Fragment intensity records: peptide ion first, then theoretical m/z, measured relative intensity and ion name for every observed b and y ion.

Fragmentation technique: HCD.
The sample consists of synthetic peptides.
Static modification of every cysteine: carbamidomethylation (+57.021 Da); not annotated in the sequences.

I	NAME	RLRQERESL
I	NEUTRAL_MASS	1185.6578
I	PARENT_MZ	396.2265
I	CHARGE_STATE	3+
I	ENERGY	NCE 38
mz | Relative | assignment
132.102 | 666 | y1
213.650 | 411 | b3^2
219.134 | 294 | y2
270.192 | 705 | b2
277.680 | 176 | b4^2
342.201 | 920 | b5^2
420.252 | 98 | b6^2
426.294 | 235 | b3
459.244 | 999 | y7^2
484.773 | 255 | b7^2
504.278 | 157 | y4
515.786 | 372 | y8^2
633.320 | 215 | y5
683.395 | 235 | b5
761.379 | 215 | y6

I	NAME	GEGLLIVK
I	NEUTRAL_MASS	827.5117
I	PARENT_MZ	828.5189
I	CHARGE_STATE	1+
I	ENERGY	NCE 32
mz | Relative | assignment
147.113 | 190 | y1
187.071 | 110 | b2
244.093 | 370 | b3
246.181 | 310 | y2
357.177 | 659 | b4
359.265 | 470 | y3
470.261 | 999 | b5
472.349 | 300 | y4
583.345 | 380 | b6
585.433 | 30 | y5
642.455 | 130 | y6
682.413 | 110 | b7

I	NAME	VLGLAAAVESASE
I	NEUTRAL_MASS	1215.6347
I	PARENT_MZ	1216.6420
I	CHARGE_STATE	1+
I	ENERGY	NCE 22
mz | Relative | assignment
383.265 | 20 | b4
393.162 | 20 | y4
454.302 | 80 | b5
522.204 | 40 | y5
525.340 | 220 | b6
596.377 | 789 | b7
621.273 | 110 | y6
692.310 | 170 | y7
695.445 | 999 | b8
763.347 | 170 | y8
824.488 | 769 | b9
834.384 | 100 | y9
911.520 | 390 | b10
947.468 | 20 | y10
982.557 | 490 | b11
1004.490 | 110 | y11
1069.589 | 290 | b12

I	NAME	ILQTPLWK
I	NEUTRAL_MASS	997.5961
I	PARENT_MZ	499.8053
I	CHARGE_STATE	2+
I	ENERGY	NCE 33
mz | Relative | assignment
147.113 | 150 | y1
227.175 | 290 | b2
272.168 | 90 | y4^2
333.192 | 480 | y2
355.234 | 50 | b3
443.263 | 30 | y7^2
446.276 | 60 | y3
456.282 | 30 | b4
543.329 | 999 | y4
553.334 | 20 | b5
644.377 | 490 | y5
772.435 | 619 | y6
885.519 | 360 | y7

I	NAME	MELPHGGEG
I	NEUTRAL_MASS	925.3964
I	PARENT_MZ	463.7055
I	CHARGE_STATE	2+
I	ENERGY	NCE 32
mz | Relative | assignment
261.090 | 739 | b2
374.174 | 40 | b3
456.184 | 659 | y5
553.237 | 999 | y6
666.321 | 529 | y7
795.363 | 340 | y8

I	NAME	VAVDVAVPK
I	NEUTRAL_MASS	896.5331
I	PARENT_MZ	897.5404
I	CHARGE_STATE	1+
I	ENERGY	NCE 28
mz | Relative | assignment
171.113 | 20 | b2
244.166 | 160 | y2
270.181 | 60 | b3
343.234 | 80 | y3
385.208 | 270 | b4
414.271 | 70 | y4
484.277 | 200 | b5
513.340 | 70 | y5
555.314 | 999 | b6
628.366 | 20 | y6
654.382 | 290 | b7
727.435 | 10 | y7

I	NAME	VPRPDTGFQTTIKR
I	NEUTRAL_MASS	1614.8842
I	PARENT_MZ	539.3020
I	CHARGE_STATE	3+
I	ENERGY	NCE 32
mz | Relative | assignment
175.119 | 380 | y1
197.128 | 40 | b2
259.176 | 100 | y4^2
303.214 | 120 | y2
309.700 | 120 | y5^2
353.230 | 40 | b3
362.193 | 80 | b7^2
373.730 | 60 | y6^2
416.298 | 160 | y3
435.727 | 80 | b8^2
447.264 | 80 | y7^2
499.756 | 120 | b9^2
517.346 | 500 | y4
526.298 | 20 | y9^2
550.280 | 80 | b10^2
565.309 | 200 | b5
618.393 | 979 | y5
666.357 | 80 | b6
710.389 | 40 | y12^2
723.378 | 999 | b7
746.452 | 420 | y6
758.915 | 559 | y13^2
870.447 | 579 | b8
893.520 | 40 | y7
998.505 | 120 | b9

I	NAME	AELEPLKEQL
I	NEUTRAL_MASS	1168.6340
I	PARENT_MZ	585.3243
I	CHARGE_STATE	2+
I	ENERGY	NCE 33
mz | Relative | assignment
132.102 | 60 | y1
201.087 | 999 | b2
260.160 | 30 | y2
314.171 | 340 | b3
364.221 | 260 | y6^2
389.203 | 20 | y3
443.214 | 70 | b4
517.298 | 260 | y4
630.382 | 60 | y5
727.435 | 939 | y6
856.477 | 80 | y7
910.488 | 30 | b8
969.562 | 50 | y8
1038.547 | 20 | b9

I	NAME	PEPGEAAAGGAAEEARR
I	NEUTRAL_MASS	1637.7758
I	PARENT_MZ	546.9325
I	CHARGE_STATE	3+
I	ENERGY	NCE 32
mz | Relative | assignment
175.119 | 30 | y1
227.103 | 240 | b2
402.257 | 10 | y3
458.733 | 40 | y9^2
494.252 | 60 | y10^2
529.771 | 90 | y11^2
565.289 | 130 | y12^2
629.810 | 60 | y13^2
658.321 | 180 | y14^2
706.847 | 999 | y15^2
771.369 | 30 | y16^2

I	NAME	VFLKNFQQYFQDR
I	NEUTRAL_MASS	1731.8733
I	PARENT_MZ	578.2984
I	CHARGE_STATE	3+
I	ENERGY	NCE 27
mz | Relative | assignment
175.119 | 60 | y1
247.144 | 310 | b2
283.140 | 50 | y4^2
290.146 | 40 | y2
360.228 | 20 | b3
364.672 | 50 | y5^2
418.204 | 160 | y3
439.250 | 50 | b7^2
503.279 | 70 | b8^2
565.273 | 440 | y4
566.265 | 110 | y8^2
584.811 | 20 | b9^2
602.366 | 20 | b5
687.333 | 240 | y10^2
728.336 | 460 | y5
743.875 | 999 | y11^2
749.434 | 50 | b6
817.410 | 440 | y12^2
856.395 | 300 | y6
877.493 | 90 | b7
984.453 | 40 | y7
1005.552 | 70 | b8
1131.522 | 40 | y8
1168.615 | 20 | b9
1245.565 | 80 | y9

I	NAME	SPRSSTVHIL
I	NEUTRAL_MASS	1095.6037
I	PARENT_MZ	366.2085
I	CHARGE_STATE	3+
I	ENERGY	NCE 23
mz | Relative | assignment
132.102 | 130 | y1
171.100 | 20 | b3^2
185.092 | 20 | b2
214.616 | 50 | b4^2
245.186 | 110 | y2
258.132 | 50 | b5^2
291.684 | 40 | y5^2
341.193 | 30 | b3
382.245 | 120 | y3
426.720 | 519 | b8^2
428.225 | 60 | b4
456.767 | 150 | y8^2
481.313 | 160 | y4
483.262 | 80 | b9^2
505.293 | 999 | y9^2
515.257 | 90 | b5
582.361 | 110 | y5
616.305 | 40 | b6
669.393 | 20 | y6
715.373 | 290 | b7
756.425 | 10 | y7
852.432 | 20 | b8

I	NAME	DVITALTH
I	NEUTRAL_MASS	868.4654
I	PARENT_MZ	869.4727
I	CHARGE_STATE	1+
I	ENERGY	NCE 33
mz | Relative | assignment
156.077 | 821 | y1
215.103 | 366 | b2
257.124 | 999 | y2
328.187 | 278 | b3
370.208 | 500 | y3
429.234 | 389 | b4
441.246 | 289 | y4
500.271 | 444 | b5
542.293 | 311 | y5
613.356 | 233 | b6
655.377 | 78 | y6
714.403 | 155 | b7

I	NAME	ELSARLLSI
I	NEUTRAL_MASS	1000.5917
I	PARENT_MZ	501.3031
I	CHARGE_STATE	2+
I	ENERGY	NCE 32
mz | Relative | assignment
132.102 | 260 | y1
219.134 | 460 | y2
243.134 | 60 | b2
557.304 | 30 | b5
601.403 | 70 | y5
670.388 | 70 | b6
672.440 | 120 | y6
759.472 | 999 | y7
783.472 | 170 | b7
870.504 | 80 | b8
872.556 | 30 | y8